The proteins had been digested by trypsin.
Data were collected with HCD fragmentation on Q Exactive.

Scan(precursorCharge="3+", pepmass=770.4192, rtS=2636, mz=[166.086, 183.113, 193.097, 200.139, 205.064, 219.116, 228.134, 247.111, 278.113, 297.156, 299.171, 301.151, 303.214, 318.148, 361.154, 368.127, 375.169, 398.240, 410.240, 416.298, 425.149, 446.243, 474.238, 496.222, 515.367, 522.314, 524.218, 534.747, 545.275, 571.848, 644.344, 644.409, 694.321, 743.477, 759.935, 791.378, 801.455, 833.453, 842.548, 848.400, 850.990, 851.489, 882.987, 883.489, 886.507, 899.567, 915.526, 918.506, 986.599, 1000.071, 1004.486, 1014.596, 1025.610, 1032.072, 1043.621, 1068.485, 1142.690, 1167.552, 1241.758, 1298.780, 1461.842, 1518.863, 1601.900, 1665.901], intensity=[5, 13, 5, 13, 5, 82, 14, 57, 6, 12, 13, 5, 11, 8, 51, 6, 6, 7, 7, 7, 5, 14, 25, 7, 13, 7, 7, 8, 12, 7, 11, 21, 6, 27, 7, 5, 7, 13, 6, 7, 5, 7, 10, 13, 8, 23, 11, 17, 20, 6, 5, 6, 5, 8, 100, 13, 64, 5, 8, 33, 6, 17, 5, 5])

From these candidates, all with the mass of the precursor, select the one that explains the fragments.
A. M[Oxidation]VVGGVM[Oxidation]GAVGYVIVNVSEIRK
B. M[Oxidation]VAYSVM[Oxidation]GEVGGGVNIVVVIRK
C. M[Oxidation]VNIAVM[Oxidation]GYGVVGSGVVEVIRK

The answer is M[Oxidation]VNIAVM[Oxidation]GYGVVGSGVVEVIRK, option C.

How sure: near certain
Interpreted peaks: 183.113 b2-CH4SO, 200.139 y3-NH3^2, 205.064 int(M[Oxidation]G), 219.116 a2, 228.134 int(NI), 247.111 b2, 278.113 int(GYG), 297.156 b3-CH4SO, 299.171 int(NIA), 301.151 int(VGSG), 303.214 y2, 318.148 int(AVM[Oxidation]), 361.154 b3, 368.127 int(M[Oxidation]GY), 375.169 int(AVM[Oxidation]G), 398.240 int(VNIA), 410.240 b4-CH4SO, 416.298 y3, 425.149 int(M[Oxidation]GYG), 446.243 a4, 474.238 b4, 515.367 y4, 522.314 y10^2, 545.275 b5, 571.848 y11^2, 644.344 b6, 644.409 y5, 743.477 y6, 759.935 y15^2, 791.378 b7, 801.455 y16-CH4SO^2, 833.453 y16^2, 842.548 y7, 848.400 b8, 850.990 y17-CH4SO^2, 851.489 y17-CH4SO^2 M+1, 882.987 y17^2, 883.489 y17^2 M+1, 886.507 y18-CH4SO^2, 899.567 y8, 918.506 y18^2, 986.599 y9, 1000.071 y20-CH4SO^2, 1004.486 b10-CH4SO, 1025.610 y10-H2O, 1032.072 y20^2, 1043.621 y10, 1068.485 b10, 1142.690 y11, 1167.552 b11, 1241.758 y12, 1298.780 y13, 1461.842 y14, 1518.863 y15, 1601.900 y16-CH4SO, 1665.901 y16